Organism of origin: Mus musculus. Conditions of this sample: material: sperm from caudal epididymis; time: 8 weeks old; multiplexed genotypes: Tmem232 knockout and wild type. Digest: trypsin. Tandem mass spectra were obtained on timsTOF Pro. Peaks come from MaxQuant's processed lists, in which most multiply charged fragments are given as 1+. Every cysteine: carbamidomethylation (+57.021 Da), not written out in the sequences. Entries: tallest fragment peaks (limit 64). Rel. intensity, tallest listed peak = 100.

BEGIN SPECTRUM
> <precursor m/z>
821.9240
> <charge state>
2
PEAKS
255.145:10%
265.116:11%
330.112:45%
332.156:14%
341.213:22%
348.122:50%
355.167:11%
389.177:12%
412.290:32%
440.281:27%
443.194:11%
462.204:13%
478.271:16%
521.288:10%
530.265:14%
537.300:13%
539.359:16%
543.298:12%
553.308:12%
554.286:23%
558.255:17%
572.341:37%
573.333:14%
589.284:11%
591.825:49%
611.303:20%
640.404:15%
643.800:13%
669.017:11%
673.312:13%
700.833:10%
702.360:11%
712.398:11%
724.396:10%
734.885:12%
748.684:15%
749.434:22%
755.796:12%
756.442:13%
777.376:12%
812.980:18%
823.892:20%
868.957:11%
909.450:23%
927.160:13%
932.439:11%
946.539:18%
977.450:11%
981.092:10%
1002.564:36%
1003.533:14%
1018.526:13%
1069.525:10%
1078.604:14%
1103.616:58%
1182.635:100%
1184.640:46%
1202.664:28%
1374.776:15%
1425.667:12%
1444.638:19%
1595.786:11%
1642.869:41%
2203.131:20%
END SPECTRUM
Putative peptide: MESLPLGDDLPSLQK
Probability correct: 90%
Molecular formula: C71H119N17O25S | Share of listed intensity explained: 28% | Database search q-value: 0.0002 | Source protein: Utrophin (Utrn, E9Q6R7) | Residues: 444-458 | Neutral mass: 1641.833 Da | Stretches of unproven order: M1-S3, L6-L10, P11-K15
Peak labels:
  1182.64 y(11)
  348.12 b(3)
  591.83 y(11)++
  330.11 b(3)-H2O
  572.34 y(5)
  611.30 int. PLGDDL
  558.26 b(5)
  530.27 a(5)
  543.30 y(10)++
  443.19 b(4)-H2O